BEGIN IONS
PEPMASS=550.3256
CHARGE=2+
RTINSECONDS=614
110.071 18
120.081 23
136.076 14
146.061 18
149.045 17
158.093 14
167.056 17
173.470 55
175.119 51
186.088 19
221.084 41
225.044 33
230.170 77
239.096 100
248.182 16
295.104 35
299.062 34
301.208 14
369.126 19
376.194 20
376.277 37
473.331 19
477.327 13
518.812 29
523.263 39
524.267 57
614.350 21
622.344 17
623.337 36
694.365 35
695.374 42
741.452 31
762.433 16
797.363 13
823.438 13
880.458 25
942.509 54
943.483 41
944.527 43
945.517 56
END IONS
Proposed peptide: (+229.16)-ANVINPSR
Conf.: very likely
Also possible: none found
Modifications: a TMT 6/10/11-plex tag on the N-terminus | Chemical formula: C44[13C]4H83N14[15N]O14 | Intensity explained: 15% | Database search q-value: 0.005 | From protein: Translation initiation factor eIF2B subunit alpha (CHLRE_16g687518v5, A0A2K3CW67) | Taxon: Chlamydomonas reinhardtii | Precursor neutral mass: 1098.637 Da | Stretches of unproven order: N2-N5, P6-S7
Ions assigned:
158.093 → y1-NH3
175.119 → y1
230.170 → tag ion
301.208 → b1
741.452 → b5

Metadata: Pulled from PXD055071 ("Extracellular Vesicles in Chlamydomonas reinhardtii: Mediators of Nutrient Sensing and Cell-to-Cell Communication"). Taxonomy: Chlamydomonas reinhardtii. The sample: material: extracellular vesicles from culture medium. Digestion: trypsin. Acquired on Orbitrap Fusion with HCD.